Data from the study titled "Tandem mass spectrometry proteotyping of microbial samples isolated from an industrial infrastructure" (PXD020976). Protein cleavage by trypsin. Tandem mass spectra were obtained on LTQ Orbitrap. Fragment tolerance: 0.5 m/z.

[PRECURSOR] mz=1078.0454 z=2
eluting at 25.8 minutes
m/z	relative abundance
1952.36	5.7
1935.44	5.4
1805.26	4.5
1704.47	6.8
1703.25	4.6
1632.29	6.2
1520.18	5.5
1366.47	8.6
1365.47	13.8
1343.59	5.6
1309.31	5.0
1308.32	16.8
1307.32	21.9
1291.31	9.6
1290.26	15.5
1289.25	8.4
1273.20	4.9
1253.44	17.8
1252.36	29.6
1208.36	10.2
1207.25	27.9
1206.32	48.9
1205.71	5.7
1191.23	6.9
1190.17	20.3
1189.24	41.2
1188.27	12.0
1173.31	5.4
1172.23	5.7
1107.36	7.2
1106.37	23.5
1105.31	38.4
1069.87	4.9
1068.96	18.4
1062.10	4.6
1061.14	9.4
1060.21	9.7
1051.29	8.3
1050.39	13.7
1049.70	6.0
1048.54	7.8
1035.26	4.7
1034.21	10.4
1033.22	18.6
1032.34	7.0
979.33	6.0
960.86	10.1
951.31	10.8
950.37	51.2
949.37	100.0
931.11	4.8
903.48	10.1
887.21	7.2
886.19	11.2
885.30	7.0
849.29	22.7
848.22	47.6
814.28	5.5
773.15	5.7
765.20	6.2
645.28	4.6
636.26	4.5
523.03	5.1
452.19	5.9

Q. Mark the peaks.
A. {"452.19": "y4", "523.03": "y5", "636.26": "y6", "773.15": "b8-NH3", "848.22": "y8", "849.29": "y8 iso1", "885.30": "b9-H2O", "886.19": "b9-NH3", "887.21": "b9-NH3 iso1", "949.37": "y9", "950.37": "y9 iso1", "960.86": "y19 2+", "1032.34": "b10-H2O", "1033.22": "b10-NH3", "1034.21": "b10-NH3 iso1", "1050.39": "b10", "1051.29": "b10 iso1", "1068.96": "parent-H2O 2+", "1105.31": "y11", "1106.37": "y11 iso1", "1188.27": "b12-H2O", "1189.24": "b12-NH3", "1190.17": "b12-NH3 iso1", "1206.32": "b12", "1207.25": "b12 iso1", "1252.36": "y12", "1253.44": "y12 iso1", "1289.25": "b13-H2O", "1307.32": "b13", "1308.32": "b13 iso1", "1365.47": "y13", "1366.47": "y13 iso1"}

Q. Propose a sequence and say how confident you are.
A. YANGGAQQLFGVTPDLATFGK
Confidence: 0.99
Close rivals: n/a

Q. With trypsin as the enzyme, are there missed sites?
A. Missed cleavages: none.

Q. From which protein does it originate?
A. 3-aminobutyryl-CoA aminotransferase (kat, A0A2P4RIA6, Ralstonia pickettii), residues 236 to 256.

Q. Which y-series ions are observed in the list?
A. y4, y5, y6, y8, y9, y11, y12, y13 and y19.